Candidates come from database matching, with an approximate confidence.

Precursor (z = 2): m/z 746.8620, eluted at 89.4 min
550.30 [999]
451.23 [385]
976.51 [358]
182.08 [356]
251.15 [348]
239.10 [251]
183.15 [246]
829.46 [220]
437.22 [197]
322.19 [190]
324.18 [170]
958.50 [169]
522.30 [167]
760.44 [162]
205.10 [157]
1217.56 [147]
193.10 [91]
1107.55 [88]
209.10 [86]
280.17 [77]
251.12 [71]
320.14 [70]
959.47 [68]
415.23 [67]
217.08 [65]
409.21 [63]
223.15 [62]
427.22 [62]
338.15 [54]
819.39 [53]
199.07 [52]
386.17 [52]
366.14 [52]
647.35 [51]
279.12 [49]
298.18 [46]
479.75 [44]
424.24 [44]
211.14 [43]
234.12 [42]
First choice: IHAEVPLSEMFGY
Assignment confidence: confident
Other possibilities: nothing close
Elemental formula: C69H101N15O20S
Mass error: +1.8 ppm
Share of listed intensity explained: 91%
Backbone bonds with an ion: 11 of 12
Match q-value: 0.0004
Ion assignments:
550.30 [999] = b(5)
451.23 [385] = b(4)
976.51 [358] = b(9)
182.08 [356] = y(1)
251.15 [348] = b(2)
239.10 [251] = y(2)
183.15 [246] = PL-CO internal
829.46 [220] = b(8)-H2O
437.22 [197] = HAEV internal
322.19 [190] = b(3)
324.18 [170] = b(6)^2
958.50 [169] = b(9)-H2O
522.30 [167] = a(5)
760.44 [162] = b(7)
205.10 [157] = FG internal
1217.56 [147] = unassigned
193.10 [91] = unassigned
1107.55 [88] = b(10)
209.10 [86] = HA internal
280.17 [77] = PLS-H2O internal
251.12 [71] = MF-CO internal
320.14 [70] = HAE-H2O internal
959.47 [68] = unassigned
415.23 [67] = b(8)-H2O^2
217.08 [65] = SE internal
409.21 [63] = unassigned
223.15 [62] = a(2)
427.22 [62] = PLSE internal
338.15 [54] = HAE internal
819.39 [53] = unassigned
199.07 [52] = SE-H2O internal
386.17 [52] = y(3)
366.14 [52] = unassigned
647.35 [51] = b(6)
279.12 [49] = MF internal
298.18 [46] = PLS internal
479.75 [44] = b(9)-H2O^2
424.24 [44] = b(8)^2
211.14 [43] = PL internal
234.12 [42] = unassigned

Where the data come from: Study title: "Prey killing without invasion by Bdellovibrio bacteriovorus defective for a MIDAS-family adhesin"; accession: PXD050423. Sample conditions: organism: Escherichia coli prey with Bdellovibrio bacteriovorus predator; strain: B. bacteriovorus HD100 Δbd0875 on E. coli S17-1; material: empty bdelloplasts enriched by Percoll gradient; genotype: predator deletion of bd0875 (MIDAS adhesin). Protease: trypsin. Note that the data were acquired on Q Exactive with HCD fragmentation.